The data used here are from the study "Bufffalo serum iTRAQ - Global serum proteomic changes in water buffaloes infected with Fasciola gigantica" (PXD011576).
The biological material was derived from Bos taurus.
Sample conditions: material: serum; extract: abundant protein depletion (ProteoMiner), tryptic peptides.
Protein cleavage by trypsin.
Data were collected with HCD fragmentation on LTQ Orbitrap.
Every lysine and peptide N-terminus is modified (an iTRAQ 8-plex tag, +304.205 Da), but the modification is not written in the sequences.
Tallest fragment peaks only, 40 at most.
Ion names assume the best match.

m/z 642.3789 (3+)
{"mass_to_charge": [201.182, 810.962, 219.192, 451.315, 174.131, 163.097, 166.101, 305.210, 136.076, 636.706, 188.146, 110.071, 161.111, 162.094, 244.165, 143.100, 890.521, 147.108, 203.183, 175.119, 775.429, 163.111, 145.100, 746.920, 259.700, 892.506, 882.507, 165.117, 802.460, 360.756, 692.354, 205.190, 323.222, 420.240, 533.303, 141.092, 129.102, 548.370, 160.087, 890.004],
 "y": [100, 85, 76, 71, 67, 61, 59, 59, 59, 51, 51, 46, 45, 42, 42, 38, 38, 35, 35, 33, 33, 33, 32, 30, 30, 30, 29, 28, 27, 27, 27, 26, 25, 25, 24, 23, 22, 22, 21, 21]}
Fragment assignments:
305.210,cleaved tag
360.756,y3++
451.315,y1
533.303,b2
636.706,precursor-NH3+++
775.429,b4
Top candidate: NNLELSTQ(+0.98)LRK
Conf.: very low, 30%
Also possible: NNLELSTQLRK picked at isotope +1 - very low, 5%
The 1 Da shift has two readings: isotope or deamidation.
Measured neutral mass: 1924.115 Da